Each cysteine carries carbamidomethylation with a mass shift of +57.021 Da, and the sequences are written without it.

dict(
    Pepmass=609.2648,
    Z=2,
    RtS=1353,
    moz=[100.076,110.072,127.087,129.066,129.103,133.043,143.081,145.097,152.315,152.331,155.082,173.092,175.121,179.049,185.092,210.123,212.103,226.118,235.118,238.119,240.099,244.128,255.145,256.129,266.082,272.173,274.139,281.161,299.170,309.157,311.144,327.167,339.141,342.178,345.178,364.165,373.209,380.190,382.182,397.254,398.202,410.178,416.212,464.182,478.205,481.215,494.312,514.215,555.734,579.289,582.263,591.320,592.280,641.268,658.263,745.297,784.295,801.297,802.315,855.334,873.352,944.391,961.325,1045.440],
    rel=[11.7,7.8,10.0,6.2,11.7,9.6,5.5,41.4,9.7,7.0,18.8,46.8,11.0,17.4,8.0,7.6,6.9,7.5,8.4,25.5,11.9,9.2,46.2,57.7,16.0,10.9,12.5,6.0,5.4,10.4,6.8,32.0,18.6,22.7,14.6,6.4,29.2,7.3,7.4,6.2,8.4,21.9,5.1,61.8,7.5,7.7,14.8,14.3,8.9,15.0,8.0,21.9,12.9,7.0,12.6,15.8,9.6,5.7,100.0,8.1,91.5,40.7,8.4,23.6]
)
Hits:
* ATTAAGSGHPTSC	almost certain
Elemental formula: C47H76N16O20S | Error: +0.7 ppm | Bond coverage: 9 of 12 | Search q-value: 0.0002 | Neutral mass: 1216.515 Da | Specificity: one end was not made by the enzyme | Order not fixed by the main ion series: A1-T2, G8-H9, P10-T11
Peak identities:
y8: 802.315
y9: 873.352
y4: 464.182
b3-H2O: 256.129
b2: 173.092
a2: 145.097
y10: 944.391
b4-H2O: 327.167
y11: 1045.440
b2-H2O: 155.082
int. GSGH: 339.141
y1: 179.049
y2: 266.082
y7: 745.297
b4: 345.178
y11-H2O 2+: 514.215
y6: 658.263
b3: 274.139
C(cam) immonium: 133.043
int. TAA: 244.128
int. HP: 235.118
b5-H2O: 398.202
H immonium: 110.072
int. TAA-H2O: 226.118
int. AG: 129.066
int. AA: 143.081
b5: 416.212

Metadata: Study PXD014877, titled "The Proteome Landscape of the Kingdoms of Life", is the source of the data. Recorded for this sample: organism: Gallus gallus; fraction: high-pH fraction 7. Proteins were proteolysed with trypsin. Fragmentation: HCD; instrument: Q Exactive.